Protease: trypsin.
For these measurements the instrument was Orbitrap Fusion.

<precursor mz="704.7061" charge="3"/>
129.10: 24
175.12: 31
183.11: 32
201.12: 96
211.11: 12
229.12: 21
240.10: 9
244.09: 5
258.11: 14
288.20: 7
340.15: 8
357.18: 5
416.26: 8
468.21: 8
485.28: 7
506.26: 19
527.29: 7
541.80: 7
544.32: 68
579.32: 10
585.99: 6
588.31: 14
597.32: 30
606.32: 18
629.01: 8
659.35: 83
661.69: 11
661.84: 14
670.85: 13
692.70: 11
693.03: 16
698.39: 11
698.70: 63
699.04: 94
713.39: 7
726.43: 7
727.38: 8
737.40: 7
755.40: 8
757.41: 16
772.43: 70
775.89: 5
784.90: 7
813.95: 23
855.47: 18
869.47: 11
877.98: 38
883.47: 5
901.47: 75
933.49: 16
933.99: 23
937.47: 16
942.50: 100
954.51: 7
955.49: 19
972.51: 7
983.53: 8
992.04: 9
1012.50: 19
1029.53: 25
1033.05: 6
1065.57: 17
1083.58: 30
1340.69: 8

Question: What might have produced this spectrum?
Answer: EVEQLRAEKQEIDQQLR, probability 99%

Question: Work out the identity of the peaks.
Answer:
y1 +R 175.12
y2 +L 288.20
y3 +Q 416.26
y4 +Q 544.32
y5 +D 659.35
y6 +I 772.43
y7 +E 901.47
y8 +Q 1029.53
y9 2+ +K 579.32
y12 2+ +RAE 757.41
y13 2+ +L 813.95
y14 2+ +Q 877.98
y15 2+ +E 942.50
y16 2+ +V 992.04
y16 3+ 661.69
b2 +EV 229.12
b6 755.40
b8 +AE 955.49
b9 +K 1083.58
b10 2+ +Q 606.32
b11 +E 1340.69
b11 2+ 670.85
b12 2+ +I 727.38
b13 2+ +D 784.90
y4-NH3 527.29
y7-H2O 883.47
y8-NH3 1012.50
y8-H2O 2+ 506.26
y14-NH3 2+ 869.47
y15-H2O 2+ 933.49
y15-NH3 2+ 933.99
y16-NH3 2+ 983.53
b2-H2O 211.11
b3-H2O 340.15
b4-H2O 468.21
b6-H2O 737.40
b8-H2O 937.47
b9-H2O 1065.57
b10-H2O 2+ 597.32
b11-H2O 2+ 661.84
b13-H2O 2+ 775.89
a2 201.12
precursor-H2O 3+ 698.70
precursor-NH3 3+ 699.04
internal-EQ-H2O 240.10
internal-DQ 244.09
internal-EQ 258.11
internal-VEQ 357.18
internal-RAEK 485.28